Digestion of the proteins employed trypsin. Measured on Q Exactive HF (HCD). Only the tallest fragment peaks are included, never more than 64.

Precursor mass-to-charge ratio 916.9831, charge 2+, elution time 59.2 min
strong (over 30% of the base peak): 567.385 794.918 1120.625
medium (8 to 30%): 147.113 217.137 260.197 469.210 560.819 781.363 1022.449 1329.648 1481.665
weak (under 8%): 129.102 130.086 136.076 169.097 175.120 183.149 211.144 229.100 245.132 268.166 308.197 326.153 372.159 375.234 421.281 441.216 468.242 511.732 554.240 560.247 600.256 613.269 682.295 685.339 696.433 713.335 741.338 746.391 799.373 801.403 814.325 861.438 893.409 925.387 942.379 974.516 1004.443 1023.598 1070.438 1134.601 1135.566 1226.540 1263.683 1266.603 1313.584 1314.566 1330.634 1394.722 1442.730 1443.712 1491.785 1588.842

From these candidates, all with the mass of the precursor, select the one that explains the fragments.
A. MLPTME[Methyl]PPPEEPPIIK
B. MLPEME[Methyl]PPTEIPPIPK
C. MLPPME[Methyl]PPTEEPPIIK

C = MLPPME[Methyl]PPTEEPPIIK.

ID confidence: 90%
What each peak is:
y1-18	129.102
y1-17	130.086
y1	147.113
int. LP-28	183.149
int. LP	211.144
a2	217.137
int. PM	229.100
b2	245.132
y2	260.197
int. LPP	308.197
int. PPM	326.153
int. PME[Methyl]	372.159
int. PPII	421.281
int. PPME[Methyl]	469.210
y10(2+)	560.819
y5	567.385
a6	685.339
y6	696.433
b6	713.335
y13(2+)	746.391
y14(2+)	794.918
y10	1120.625
y11	1263.683
y12	1394.722
y13	1491.785
y14	1588.842